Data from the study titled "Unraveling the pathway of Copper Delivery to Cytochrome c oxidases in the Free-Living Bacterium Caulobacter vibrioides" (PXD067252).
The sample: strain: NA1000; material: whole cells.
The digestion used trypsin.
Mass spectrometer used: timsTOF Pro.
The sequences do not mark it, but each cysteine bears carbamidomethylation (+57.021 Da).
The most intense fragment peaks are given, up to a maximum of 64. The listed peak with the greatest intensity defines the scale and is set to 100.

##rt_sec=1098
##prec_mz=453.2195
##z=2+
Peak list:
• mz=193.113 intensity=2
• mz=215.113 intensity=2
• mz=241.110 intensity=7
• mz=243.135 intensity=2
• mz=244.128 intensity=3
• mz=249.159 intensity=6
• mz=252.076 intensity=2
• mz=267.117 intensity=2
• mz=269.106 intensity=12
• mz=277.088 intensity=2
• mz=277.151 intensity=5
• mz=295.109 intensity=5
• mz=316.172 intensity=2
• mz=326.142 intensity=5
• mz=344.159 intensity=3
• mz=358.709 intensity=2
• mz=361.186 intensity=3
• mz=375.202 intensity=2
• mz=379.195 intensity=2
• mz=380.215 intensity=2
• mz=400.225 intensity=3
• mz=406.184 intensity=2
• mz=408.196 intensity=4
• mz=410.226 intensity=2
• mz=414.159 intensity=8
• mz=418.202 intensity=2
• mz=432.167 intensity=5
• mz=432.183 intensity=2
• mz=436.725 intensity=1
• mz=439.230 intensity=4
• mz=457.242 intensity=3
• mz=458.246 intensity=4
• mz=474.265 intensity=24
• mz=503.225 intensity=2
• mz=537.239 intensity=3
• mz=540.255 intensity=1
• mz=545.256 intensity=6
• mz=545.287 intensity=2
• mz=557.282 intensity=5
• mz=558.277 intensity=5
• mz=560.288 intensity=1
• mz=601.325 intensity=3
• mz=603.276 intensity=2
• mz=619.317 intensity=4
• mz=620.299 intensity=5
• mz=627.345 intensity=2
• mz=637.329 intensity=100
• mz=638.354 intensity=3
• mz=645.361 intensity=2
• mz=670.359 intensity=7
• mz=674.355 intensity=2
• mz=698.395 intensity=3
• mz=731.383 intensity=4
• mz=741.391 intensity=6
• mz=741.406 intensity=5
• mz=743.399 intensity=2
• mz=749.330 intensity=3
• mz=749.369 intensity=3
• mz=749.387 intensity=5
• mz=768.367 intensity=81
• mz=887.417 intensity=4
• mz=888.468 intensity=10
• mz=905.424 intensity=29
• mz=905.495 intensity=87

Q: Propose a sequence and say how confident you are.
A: HMYLEGR (prob. 0.99)

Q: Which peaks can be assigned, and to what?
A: {"361.186": "y3+", "474.265": "y4+", "637.329": "y5+", "768.367": "y6+", "269.106": "b2+", "432.167": "b3+", "545.256": "b4+", "215.113": "y2-NH3+", "344.159": "y3-NH3+", "457.242": "y4-NH3+", "619.317": "y5-H2O+", "620.299": "y5-NH3+", "414.159": "b3-H2O+", "241.110": "a2+", "905.424": "precursor+", "243.135": "internal LE", "249.159": "internal YL-CO", "267.117": "internal MY-CO", "277.151": "internal YL", "295.109": "internal MY", "408.196": "internal MYL", "537.239": "internal MYLE"}

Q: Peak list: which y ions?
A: y3, y4, y5 and y6.